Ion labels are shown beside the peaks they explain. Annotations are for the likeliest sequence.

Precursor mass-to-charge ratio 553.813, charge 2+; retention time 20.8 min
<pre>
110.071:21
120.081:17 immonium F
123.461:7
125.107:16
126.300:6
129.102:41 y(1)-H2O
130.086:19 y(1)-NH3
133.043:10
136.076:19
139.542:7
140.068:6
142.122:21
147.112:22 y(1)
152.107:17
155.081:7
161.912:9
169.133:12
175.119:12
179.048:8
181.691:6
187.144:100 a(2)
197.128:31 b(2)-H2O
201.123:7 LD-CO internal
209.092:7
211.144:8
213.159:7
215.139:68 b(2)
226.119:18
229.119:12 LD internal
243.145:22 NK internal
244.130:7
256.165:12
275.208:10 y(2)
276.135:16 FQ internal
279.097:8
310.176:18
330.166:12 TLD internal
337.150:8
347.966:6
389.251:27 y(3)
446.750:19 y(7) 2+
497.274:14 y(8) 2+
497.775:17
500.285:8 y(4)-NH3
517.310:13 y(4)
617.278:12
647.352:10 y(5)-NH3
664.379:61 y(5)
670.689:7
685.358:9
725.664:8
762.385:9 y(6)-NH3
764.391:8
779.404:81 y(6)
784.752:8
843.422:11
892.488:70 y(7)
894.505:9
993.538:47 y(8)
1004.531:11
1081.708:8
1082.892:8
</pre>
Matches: {"LTLDFQNKK": "secure"}
Modified residues: none
Molecular formula: C50H83N13O15
Matched intensity: 65%
Cleavages seen: 8 of 8
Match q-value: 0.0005
Order not fixed by the main ion series: none

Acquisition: Digested with trypsin. Instrument used: Q Exactive.